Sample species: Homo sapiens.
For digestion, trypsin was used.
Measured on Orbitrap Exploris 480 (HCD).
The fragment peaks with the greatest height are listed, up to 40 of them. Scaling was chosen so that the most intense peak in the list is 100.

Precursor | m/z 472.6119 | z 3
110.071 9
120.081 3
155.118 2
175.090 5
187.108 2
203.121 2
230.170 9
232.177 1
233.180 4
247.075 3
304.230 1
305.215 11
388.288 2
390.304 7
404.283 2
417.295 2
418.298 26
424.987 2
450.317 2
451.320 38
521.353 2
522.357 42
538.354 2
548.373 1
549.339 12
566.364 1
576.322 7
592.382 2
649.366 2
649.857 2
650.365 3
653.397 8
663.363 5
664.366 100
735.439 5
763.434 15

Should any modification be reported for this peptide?
Yes, the peptide is modified: a TMTpro tag on the N-terminus and a TMTpro tag on K7.

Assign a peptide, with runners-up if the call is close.
1. [TMTpro]-LMDVMAK[TMTpro] (secure, 99%)

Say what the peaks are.
ion	m/z
b3	664.366
y2	522.357
y1	451.320
b1	418.298
b4	763.434
b2	549.339
intact tag	305.215
y3	653.397
a1	390.304
y4-NH3	735.439
internal MD	247.075

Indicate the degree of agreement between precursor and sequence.
The mass error is -2.4 ppm, as the calculated m/z is 472.6131.

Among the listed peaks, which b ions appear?
b1, b2, b3 and b4.